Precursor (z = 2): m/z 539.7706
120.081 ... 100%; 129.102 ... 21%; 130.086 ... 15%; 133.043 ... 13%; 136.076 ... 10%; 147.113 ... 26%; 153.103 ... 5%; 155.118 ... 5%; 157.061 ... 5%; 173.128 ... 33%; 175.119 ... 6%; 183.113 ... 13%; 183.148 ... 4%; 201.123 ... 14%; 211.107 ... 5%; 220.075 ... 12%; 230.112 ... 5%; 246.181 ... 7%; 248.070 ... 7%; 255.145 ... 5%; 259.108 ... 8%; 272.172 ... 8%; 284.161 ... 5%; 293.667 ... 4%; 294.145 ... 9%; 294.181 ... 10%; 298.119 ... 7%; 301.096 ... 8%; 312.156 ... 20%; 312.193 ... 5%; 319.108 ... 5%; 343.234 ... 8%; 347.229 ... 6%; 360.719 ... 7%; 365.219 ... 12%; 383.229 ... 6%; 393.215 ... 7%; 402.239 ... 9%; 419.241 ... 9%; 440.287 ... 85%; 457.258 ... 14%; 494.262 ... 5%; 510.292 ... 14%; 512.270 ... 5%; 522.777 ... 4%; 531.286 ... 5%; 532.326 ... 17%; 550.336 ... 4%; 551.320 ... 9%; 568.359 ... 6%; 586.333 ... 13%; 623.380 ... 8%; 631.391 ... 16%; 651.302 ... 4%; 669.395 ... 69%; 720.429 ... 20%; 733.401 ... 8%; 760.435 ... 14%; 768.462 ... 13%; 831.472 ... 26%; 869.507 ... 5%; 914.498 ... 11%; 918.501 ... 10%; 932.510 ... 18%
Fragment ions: 120.081 is Imm-F, 831.472 is y_7, 532.326 is y_4, 631.391 is y_5, 760.435 is y_6, 133.043 is a_1, 220.075 is a_2, 918.501 is y_8, 419.241 is y_3, 272.172 is y_2, 301.096 is b_3-H2O, 248.070 is b_2, 175.119 is y_1, 319.108 is b_3, 255.145 is y_2-NH3
Assignment: C[Carbamidomethyl]SAEVLFPR, probability 99%
Modified residues: carbamidomethylation on C1; Elemental formula: C47H75N13O14S; Explained intensity: 29%; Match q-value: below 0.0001; Source protein: Cystatin LXN-type domain-containing protein (lxn, A0A8C4DFK9); Species: Dicentrarchus labrax; Residues whose order the peaks leave open: none

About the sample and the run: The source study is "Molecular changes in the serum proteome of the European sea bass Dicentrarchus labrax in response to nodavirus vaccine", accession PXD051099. Organism of origin: Dicentrarchus labrax. The protease used was trypsin. These spectra were measured on Orbitrap Exploris 480.